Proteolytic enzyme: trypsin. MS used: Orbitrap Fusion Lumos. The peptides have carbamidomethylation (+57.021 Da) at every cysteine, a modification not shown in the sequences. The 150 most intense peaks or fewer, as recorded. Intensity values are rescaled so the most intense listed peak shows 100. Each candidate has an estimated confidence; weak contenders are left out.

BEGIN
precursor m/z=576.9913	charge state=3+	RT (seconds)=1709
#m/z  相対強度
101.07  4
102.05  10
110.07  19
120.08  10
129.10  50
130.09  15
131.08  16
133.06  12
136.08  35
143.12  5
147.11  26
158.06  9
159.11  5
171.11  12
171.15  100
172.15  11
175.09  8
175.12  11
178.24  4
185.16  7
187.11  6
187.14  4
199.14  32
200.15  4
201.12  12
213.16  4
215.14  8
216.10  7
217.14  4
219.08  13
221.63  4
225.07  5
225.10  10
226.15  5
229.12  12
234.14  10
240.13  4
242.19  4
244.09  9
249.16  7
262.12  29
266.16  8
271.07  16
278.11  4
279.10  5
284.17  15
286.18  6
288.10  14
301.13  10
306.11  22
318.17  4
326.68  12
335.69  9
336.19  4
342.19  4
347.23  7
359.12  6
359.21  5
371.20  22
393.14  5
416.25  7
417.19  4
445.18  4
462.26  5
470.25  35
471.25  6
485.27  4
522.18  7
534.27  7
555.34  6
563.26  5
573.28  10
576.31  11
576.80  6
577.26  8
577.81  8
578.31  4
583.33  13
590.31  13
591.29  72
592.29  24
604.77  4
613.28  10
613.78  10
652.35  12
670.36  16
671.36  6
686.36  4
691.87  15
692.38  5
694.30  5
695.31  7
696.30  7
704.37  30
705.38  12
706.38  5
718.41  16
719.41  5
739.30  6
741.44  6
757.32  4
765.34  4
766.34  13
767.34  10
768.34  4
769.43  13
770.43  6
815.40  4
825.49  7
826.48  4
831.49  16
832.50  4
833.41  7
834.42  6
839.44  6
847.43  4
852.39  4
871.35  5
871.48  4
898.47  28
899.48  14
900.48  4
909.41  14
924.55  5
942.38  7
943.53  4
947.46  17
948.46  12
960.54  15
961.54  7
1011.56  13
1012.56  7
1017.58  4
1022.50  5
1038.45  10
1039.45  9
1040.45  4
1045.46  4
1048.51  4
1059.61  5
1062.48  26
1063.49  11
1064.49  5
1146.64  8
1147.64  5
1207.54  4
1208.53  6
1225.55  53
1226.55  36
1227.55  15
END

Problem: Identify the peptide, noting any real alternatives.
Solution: RANQISVEIKQDLSK
Confidence in the match: 99%

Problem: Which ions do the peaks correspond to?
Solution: y1 (147.11), y2 (234.14), y3 (347.23), y4 (462.26), y5 (590.31), y6 (718.41), y7 (831.49), y7^2 (416.25), y8 (960.54), y9 (1059.61), y10 (1146.64), b3 (342.19), b4 (470.25), b5 (583.33), b6 (670.36), b6^2 (335.69), b7 (769.43), b8 (898.47), b9 (1011.56), b12^2 (691.87), y1-H2O (129.10), y1-NH3 (130.09), y5-NH3 (573.28), b6-H2O (652.35), b6-H2O^2 (326.68), a5 (555.34), a7 (741.44), internal IKQD (485.27), imm(Q) (101.07), imm(E) (102.05), b6^2 iso1 (336.19), b4 iso1 (471.25), b6 iso1 (671.36), b12^2 iso1 (692.38), y6 iso1 (719.41), b7 iso1 (770.43), y7 iso1 (832.50), b8 iso1 (899.48), b8 iso2 (900.48), y8 iso1 (961.54), b9 iso1 (1012.56), y10 iso1 (1147.64)

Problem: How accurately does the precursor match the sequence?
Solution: The mass error is -0.5 ppm, as the calculated m/z is 576.9916.

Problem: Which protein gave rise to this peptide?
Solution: DNA-directed RNA polymerase subunit omega (CLI71_02580, A0A0H5B4R9), residues 37 to 51 (shared; other genes: 2).

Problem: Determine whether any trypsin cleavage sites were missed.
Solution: 2; cleavage was missed after R1 and K10.